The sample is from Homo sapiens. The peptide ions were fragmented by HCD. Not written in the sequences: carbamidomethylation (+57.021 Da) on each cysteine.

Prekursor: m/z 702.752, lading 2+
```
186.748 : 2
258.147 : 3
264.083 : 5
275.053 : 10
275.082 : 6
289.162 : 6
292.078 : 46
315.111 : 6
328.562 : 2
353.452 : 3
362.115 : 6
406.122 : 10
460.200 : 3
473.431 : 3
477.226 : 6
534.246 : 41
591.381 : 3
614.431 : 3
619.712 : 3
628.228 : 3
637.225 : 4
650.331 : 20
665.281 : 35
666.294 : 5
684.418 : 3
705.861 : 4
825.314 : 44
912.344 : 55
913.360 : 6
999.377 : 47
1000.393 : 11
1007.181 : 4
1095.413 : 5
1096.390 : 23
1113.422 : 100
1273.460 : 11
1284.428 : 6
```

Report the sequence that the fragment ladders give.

Neutral precursor mass: 1403.489 Da, from m/z 702.752 at charge 2+.

y ladder from the C-terminus, baseline water + proton = 19.018:
y2 289.162: +270.144 = a gap (could be N + R, in either order)
y4 477.226: +188.064 = a gap (could be G + M, or S + T, in either order)
y5 534.246: +57.020 = G
y6 665.281: +131.035 = M
y7 825.314: +160.033 = C(+57.02)
y8 912.344: +87.030 = S
y9 999.377: +87.033 = S
y10 1113.422: +114.045 = N
y11 1273.460: +160.038 = C(+57.02)
Whole peptide (MH+) minus the last y ion: 131.04 = M

Start at 1.007 (a proton) and follow the b series from the N-terminus:
b2 292.078: +291.071 = a gap (could be C(+57.02) + M, in either order)
b3 406.122: +114.044 = N

Reading, N- to C-terminus: MCNSSCMG[188.064 Da][270.144 Da] (unresolved stretches are given as masses).

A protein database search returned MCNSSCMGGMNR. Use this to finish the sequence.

188.064 = GM (calculated 188.062)
270.144 = NR (calculated 270.144)
The whole peptide comes to 1403.487 Da, against 1403.489 measured.

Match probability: 0.99
Ion assignments: a2 (264.083) | internal CN (275.082) | y2 (289.162) | b2 (292.078) | internal CNS (362.115) | b3 (406.122) | y4-NH3 (460.200) | y4 (477.226) | y5 (534.246) | y11-H2O++ (628.228) | y11++ (637.225) | y6 (665.281) | y7 (825.314) | y8 (912.344) | y9 (999.377) | y10-H2O (1095.413) | y10-NH3 (1096.390) | y10 (1113.422) | y11 (1273.460)